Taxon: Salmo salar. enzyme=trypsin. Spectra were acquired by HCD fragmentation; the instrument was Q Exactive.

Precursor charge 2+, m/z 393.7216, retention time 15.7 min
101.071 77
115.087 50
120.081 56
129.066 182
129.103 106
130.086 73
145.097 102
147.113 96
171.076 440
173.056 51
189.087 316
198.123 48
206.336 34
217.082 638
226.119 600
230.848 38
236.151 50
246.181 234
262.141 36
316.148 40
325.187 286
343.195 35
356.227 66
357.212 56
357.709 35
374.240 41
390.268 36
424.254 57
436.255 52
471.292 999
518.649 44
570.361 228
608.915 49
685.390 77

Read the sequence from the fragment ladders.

With a charge of 2+, the precursor at m/z 393.7216 amounts to 785.429 Da as a neutral molecule.

y series, C-terminal residue first, counted from water plus a proton (19.018):
y1 147.113: +128.095 = K
y2 246.181: +99.068 = V
y3 374.240: +128.059 = Q
y4 471.292: +97.052 = P
y5 570.361: +99.069 = V
y6 685.390: +115.029 = D
Going from the last y ion to the whole peptide (MH+): 101.05 = T

b ladder, starting at 1.007 for a proton, read from the N-terminus:
b2 217.082: +216.075 = a gap that fits D + T, or E + S (order open)
b3 316.148: +99.066 = V

Matched to TDVPQVK, 785.428 Da calc.

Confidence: 0.99
Fragment assignments:
* 101.071 = imm(Q)
* 129.103 = y1-H2O
* 130.086 = y1-NH3
* 147.113 = y1
* 189.087 = a2
* 198.123 = int(PQ-CO)
* 217.082 = b2
* 226.119 = int(PQ)
* 236.151 = y4^2
* 246.181 = y2
* 316.148 = b3
* 325.187 = int(VPQ)
* 343.195 = y6^2
* 356.227 = y3-H2O
* 357.212 = y3-NH3
* 374.240 = y3
* 424.254 = int(VPQV)
* 471.292 = y4
* 570.361 = y5
* 685.390 = y6